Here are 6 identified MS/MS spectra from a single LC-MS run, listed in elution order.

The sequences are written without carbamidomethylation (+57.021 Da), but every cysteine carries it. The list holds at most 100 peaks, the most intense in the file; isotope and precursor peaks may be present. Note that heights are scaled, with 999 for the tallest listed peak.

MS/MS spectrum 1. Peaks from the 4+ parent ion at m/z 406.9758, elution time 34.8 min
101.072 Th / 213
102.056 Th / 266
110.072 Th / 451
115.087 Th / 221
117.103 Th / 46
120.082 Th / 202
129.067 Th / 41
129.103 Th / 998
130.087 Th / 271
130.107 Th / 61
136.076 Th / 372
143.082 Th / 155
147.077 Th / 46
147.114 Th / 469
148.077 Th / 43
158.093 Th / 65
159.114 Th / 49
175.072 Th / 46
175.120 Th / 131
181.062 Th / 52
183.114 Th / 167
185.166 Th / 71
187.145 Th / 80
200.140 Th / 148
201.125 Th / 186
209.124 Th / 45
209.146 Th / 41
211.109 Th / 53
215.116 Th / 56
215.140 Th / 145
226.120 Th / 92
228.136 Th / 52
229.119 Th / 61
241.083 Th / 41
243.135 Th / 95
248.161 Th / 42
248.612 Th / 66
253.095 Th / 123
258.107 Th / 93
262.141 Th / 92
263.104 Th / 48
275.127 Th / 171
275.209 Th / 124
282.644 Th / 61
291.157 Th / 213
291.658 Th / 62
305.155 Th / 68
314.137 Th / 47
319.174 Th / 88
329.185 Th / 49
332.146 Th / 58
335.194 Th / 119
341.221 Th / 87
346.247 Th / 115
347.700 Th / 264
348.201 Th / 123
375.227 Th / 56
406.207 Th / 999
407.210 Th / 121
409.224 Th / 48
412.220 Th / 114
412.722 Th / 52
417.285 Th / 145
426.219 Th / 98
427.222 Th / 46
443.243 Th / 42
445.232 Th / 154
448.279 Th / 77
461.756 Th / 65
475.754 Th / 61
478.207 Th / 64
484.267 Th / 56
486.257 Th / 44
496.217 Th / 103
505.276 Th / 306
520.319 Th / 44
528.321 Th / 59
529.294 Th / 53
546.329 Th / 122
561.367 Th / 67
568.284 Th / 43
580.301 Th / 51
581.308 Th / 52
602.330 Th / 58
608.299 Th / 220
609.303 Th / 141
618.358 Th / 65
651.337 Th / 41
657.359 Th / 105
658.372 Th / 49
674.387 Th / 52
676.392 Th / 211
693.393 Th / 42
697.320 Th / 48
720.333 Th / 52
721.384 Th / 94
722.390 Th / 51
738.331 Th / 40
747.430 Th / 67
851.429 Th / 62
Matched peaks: 147.114: y(1) +K; 275.209: y(2) +K; 346.247: y(3) +A; 417.285: y(4) +A; 209.146: y(4)(2+); 546.329: y(5) +E; 674.387: y(6) +Q; 253.095: b(2) +HD; 496.217: b(4) +KD; 248.612: b(4)(2+); 305.155: b(5)(2+) +I; 851.429: b(7) +LE; 426.219: b(7)(2+); 475.754: b(8)(2+) +V; 129.103: y(1)-H2O; 130.087: y(1)-NH3; 528.321: y(5)-H2O; 657.359: y(6)-NH3; 329.185: y(6)-NH3(2+); 443.243: y(8)-NH3(2+); 478.207: b(4)-H2O; 101.072: Q immonium; 102.056: E immonium; 110.072: H immonium; 130.107: y(1)-H2O isotope
Candidate: HDKDILEVQEAAKK isolated at M+1
Est. probability: 99%
Alternative assignments: none
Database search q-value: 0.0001; Organism: Candida albicans

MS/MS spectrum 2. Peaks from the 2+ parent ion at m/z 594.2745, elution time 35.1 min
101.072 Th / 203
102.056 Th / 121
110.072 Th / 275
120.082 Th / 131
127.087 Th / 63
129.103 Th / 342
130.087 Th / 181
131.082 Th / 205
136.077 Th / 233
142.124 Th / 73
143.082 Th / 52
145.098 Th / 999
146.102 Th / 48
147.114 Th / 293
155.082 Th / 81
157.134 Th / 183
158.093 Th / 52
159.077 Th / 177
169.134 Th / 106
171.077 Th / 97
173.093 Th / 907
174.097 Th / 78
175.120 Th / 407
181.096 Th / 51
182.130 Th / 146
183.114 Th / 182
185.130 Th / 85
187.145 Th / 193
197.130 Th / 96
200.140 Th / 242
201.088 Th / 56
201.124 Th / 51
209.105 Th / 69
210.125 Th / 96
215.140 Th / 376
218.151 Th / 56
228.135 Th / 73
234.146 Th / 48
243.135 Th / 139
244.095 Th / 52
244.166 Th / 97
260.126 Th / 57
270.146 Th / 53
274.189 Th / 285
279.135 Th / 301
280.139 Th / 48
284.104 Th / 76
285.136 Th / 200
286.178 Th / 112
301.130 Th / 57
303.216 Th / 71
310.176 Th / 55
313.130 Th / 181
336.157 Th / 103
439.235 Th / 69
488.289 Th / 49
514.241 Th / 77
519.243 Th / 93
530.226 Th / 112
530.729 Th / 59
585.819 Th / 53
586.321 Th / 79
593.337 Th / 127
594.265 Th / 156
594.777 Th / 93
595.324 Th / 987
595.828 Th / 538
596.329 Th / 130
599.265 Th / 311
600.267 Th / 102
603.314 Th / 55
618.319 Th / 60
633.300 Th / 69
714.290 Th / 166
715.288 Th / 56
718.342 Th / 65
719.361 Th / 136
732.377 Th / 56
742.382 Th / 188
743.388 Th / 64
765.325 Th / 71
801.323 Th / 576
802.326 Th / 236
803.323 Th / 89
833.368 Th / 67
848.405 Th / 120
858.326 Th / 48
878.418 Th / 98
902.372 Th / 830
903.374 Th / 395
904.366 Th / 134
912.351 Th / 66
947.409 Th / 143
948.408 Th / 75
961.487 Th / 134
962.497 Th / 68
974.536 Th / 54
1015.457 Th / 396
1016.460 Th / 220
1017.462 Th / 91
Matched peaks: 175.120: y(1) +R; 439.235: y(3) +TY; 599.265: y(4) +C; 714.290: y(5) +D; 801.323: y(6) +S; 902.372: y(7) +T; 1015.457: y(8) +L; 173.093: b(2) +TA; 286.178: b(3) +L; 158.093: y(1)-NH3; 155.082: b(2)-H2O; 145.098: a(2); 136.077: Y immonium; 146.102: a(2) isotope; 174.097: b(2) isotope; 600.267: y(4) isotope; 715.288: y(5) isotope; 802.326: y(6) isotope; 803.323: y(6) 2nd isotope; 903.374: y(7) isotope; 1016.460: y(8) isotope; 1017.462: y(8) 2nd isotope
Candidate: TALTSDCTYR
Est. probability: 99%
Alternative assignments: none
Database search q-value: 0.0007; Organism: Candida albicans

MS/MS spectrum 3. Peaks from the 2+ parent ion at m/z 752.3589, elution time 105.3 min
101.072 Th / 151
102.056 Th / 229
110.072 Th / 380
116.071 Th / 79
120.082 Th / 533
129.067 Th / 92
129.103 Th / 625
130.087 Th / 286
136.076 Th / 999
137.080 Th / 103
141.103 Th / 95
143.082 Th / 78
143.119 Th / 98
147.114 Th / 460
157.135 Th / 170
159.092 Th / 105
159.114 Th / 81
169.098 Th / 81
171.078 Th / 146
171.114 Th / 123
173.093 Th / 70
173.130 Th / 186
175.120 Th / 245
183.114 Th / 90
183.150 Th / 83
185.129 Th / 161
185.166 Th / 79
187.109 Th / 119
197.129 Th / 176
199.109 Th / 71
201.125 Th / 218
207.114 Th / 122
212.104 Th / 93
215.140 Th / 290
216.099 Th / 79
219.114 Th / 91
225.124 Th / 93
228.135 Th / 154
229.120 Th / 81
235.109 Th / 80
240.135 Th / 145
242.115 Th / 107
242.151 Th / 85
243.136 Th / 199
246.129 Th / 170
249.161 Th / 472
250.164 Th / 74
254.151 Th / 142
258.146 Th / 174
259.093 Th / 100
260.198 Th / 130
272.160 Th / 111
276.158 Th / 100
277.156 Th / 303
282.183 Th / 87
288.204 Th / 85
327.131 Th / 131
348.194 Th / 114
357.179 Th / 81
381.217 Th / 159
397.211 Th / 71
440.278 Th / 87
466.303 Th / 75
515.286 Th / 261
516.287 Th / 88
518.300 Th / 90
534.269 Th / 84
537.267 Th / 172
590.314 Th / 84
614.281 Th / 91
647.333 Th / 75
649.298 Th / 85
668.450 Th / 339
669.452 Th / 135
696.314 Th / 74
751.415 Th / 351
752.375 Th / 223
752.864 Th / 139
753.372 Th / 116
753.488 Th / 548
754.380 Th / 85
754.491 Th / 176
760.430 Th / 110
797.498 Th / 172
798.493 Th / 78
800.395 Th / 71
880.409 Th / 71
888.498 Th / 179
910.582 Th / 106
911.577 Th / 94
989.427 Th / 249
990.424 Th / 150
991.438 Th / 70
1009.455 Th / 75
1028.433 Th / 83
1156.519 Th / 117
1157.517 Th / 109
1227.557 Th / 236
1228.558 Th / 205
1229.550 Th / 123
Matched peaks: 147.114: y(1) +K; 276.158: y(2) +E; 515.286: y(5) +PAA; 880.409: y(8) +DLD(na); 1009.455: y(9) +E; 1156.519: y(10) +F; 1227.557: y(11) +A; 614.281: y(11)(2+); 277.156: b(2) +LY; 348.194: b(3) +A; 989.427: b(8); 129.103: y(1)-H2O; 130.087: y(1)-NH3; 258.146: y(2)-H2O; 249.161: a(2); 240.135: internal-PAA; 102.056: E immonium; 120.082: F immonium; 136.076: Y immonium; 137.080: Y immonium isotope; 250.164: a(2) isotope; 516.287: y(5) isotope; 990.424: b(8) isotope; 1157.517: y(10) isotope; 1228.558: y(11) isotope
Candidate: LYAFEDLDPAAEK + a sodium ion in place of a proton (+21.982 Da) (site open)
Est. probability: 90%
Alternative assignments: none
Organism: Candida albicans

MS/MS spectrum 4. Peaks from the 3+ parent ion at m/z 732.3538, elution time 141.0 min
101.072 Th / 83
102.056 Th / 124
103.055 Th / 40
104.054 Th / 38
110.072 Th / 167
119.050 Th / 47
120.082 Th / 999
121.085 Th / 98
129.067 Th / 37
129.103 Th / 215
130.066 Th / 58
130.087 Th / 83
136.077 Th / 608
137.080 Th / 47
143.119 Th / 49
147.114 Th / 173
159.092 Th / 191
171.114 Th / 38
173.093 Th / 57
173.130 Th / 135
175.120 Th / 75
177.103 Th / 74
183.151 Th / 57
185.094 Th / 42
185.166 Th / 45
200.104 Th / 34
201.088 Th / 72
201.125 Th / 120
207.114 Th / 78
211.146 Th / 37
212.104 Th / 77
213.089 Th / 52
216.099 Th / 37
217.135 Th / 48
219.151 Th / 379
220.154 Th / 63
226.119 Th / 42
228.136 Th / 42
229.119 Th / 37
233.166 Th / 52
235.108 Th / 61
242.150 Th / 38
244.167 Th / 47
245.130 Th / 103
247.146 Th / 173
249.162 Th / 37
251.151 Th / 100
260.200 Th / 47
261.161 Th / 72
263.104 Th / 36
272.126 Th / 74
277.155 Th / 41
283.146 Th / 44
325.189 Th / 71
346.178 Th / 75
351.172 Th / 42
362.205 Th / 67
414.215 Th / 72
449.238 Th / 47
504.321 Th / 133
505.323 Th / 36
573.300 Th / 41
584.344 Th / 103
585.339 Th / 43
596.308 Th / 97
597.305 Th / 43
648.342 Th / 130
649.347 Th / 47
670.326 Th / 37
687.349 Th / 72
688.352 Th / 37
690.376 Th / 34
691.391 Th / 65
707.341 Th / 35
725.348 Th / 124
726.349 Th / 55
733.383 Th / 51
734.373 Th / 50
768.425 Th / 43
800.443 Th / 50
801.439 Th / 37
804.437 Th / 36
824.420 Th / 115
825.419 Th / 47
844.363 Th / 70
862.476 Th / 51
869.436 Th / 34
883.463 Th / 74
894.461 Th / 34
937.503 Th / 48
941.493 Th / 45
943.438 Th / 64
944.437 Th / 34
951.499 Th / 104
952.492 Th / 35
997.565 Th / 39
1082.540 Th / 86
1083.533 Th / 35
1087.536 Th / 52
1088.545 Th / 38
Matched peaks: 147.114: y(1) +K; 260.200: y(2) +I; 504.321: y(4) +PF; 768.425: y(6) +YT; 883.463: y(7) +D; 251.151: b(2) +IH; 414.215: b(3) +Y; 844.363: b(6) +WED; 943.438: b(7) +V; 129.103: y(1)-H2O; 130.087: y(1)-NH3; 346.178: internal-TPF; 102.056: E immonium; 110.072: H immonium; 120.082: F immonium; 136.077: Y immonium; 159.092: W immonium; 121.085: F immonium isotope; 137.080: Y immonium isotope; 505.323: y(4) isotope; 944.437: b(7) isotope
Candidate: IHYWEDVYGFDYTPFIK isolated at M+2
Est. probability: 98%
Alternative assignments: none
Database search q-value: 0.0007; Organism: Candida albicans

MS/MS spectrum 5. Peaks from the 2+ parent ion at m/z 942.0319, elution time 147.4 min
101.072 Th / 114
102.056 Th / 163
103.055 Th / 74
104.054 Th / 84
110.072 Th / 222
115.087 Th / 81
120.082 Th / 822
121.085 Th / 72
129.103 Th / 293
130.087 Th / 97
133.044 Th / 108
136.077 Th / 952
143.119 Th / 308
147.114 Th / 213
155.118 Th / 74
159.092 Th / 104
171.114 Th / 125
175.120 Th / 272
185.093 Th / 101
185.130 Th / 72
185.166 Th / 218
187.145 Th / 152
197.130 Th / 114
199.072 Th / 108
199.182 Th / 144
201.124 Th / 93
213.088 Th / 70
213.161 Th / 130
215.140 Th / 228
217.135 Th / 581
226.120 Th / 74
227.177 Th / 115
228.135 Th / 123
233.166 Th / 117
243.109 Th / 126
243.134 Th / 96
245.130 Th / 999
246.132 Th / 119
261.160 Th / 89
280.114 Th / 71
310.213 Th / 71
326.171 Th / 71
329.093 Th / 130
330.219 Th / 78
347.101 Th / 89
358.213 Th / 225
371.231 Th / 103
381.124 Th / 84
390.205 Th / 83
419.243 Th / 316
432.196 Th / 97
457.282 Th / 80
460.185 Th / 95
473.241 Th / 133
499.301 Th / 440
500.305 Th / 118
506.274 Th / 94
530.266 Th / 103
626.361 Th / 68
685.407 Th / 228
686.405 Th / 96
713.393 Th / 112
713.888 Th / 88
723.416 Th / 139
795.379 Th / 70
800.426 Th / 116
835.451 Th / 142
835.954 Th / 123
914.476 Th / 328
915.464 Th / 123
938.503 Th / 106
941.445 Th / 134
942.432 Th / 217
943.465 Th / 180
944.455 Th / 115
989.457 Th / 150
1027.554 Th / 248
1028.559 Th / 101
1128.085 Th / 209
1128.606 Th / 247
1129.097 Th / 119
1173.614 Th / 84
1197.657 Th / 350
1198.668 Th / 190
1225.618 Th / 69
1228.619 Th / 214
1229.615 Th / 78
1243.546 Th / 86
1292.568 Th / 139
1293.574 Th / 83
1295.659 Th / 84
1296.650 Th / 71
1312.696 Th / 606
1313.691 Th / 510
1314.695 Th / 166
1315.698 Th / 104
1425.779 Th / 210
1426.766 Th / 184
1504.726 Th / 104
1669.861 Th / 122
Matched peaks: 175.120: y(1) +R; 499.301: y(4) +PNI; 685.407: y(6) +SV; 800.426: y(7) +D; 914.476: y(8) +N; 1027.554: y(9) +I; 1312.696: y(12) +N(deam)GL; 1425.779: y(13) +I; 713.393: y(13)(2+); 835.451: y(15)(2+) +PF; 213.161: b(2) +VL; 310.213: b(3) +P; 457.282: b(4) +F; 1197.657: b(11); 1295.659: y(12)-NH3; 185.166: a(2); 358.213: internal-LPF; 473.241: internal-PFIN(deam); 530.266: internal-PFIN(deam)G; 120.082: F immonium; 121.085: F immonium isotope; 500.305: y(4) isotope; 686.405: y(6) isotope; 835.954: y(15)(2+) isotope; 1028.559: y(9) isotope; 1198.668: b(11) isotope; 1313.691: y(12) isotope; 1314.695: y(12) 2nd isotope; 1315.698: y(12) 3rd isotope
Candidate: VLPFIN(deam)GLINDSVPNIR isolated at M+1
Est. probability: 90%
Alternative assignments: none
Organism: Candida albicans

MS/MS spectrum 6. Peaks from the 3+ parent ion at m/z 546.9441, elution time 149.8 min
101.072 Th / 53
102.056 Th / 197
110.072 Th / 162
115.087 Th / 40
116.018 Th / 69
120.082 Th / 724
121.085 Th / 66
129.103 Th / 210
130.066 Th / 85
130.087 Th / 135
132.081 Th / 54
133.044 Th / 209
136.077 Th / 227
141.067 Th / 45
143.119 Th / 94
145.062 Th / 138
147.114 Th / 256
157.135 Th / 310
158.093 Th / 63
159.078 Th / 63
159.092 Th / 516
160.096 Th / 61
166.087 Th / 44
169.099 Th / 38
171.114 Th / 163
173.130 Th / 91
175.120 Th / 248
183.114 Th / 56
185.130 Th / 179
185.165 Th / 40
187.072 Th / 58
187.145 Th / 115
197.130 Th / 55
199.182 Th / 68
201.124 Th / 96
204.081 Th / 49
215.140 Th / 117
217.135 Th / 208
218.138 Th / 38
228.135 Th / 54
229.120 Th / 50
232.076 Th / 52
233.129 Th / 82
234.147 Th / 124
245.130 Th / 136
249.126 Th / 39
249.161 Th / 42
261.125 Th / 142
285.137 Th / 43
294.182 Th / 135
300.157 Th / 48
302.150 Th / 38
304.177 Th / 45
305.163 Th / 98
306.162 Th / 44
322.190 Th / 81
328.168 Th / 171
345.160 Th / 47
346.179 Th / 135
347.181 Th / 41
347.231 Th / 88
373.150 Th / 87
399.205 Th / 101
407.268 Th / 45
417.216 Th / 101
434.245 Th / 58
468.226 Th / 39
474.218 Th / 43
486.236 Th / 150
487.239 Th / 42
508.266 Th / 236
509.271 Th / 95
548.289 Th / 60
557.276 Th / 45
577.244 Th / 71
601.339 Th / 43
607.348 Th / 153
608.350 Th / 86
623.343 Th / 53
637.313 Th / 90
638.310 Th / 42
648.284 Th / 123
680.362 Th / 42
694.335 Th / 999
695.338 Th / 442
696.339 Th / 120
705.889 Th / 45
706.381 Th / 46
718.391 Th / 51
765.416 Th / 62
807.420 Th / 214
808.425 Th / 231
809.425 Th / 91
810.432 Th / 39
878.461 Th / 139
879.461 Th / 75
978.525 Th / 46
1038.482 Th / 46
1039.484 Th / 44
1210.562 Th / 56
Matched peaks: 175.120: y(1) +R; 322.190: y(2) +F; 508.266: y(3) +W; 637.313: y(4) +E; 694.335: y(5) +G; 807.420: y(6) +I; 878.461: y(7) +A; 1038.482: y(8) +C; 1210.562: y(10) +TA; 185.130: b(2) +IA; 601.339: b(6); 158.093: y(1)-NH3; 304.177: y(2)-H2O; 305.163: y(2)-NH3; 157.135: a(2); 300.157: internal-IGE; 328.168: internal-PFT-H2O; 345.160: internal-CAI; 346.179: internal-PFT; 417.216: internal-APFT; 486.236: internal-IGEW; 577.244: internal-PFTAC; 648.284: internal-PFTACA; 102.056: E immonium; 120.082: F immonium; 133.044: C(cam) immonium; 159.092: W immonium; 121.085: F immonium isotope; 160.096: W immonium isotope; 347.181: internal-PFT isotope; 487.239: internal-IGEW isotope; 509.271: y(3) isotope; 695.338: y(5) isotope; 696.339: y(5) 2nd isotope; 879.461: y(7) isotope; 1039.484: y(8) isotope
Candidate: IAPFTACAIGEWFR
Est. probability: 99%
Alternative assignments: none
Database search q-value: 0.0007; Organism: Candida albicans

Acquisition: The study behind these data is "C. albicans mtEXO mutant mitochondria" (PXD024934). Material from Candida albicans was analysed. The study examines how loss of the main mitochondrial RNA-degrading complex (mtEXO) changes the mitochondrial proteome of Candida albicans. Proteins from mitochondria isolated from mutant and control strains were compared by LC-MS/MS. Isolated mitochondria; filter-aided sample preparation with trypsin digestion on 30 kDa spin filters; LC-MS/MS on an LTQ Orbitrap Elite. The sample: material: isolated mitochondria; extract: FASP trypsin digest. Proteolytic enzyme: trypsin. Mass spectrometer LTQ Orbitrap Elite, fragmentation HCD.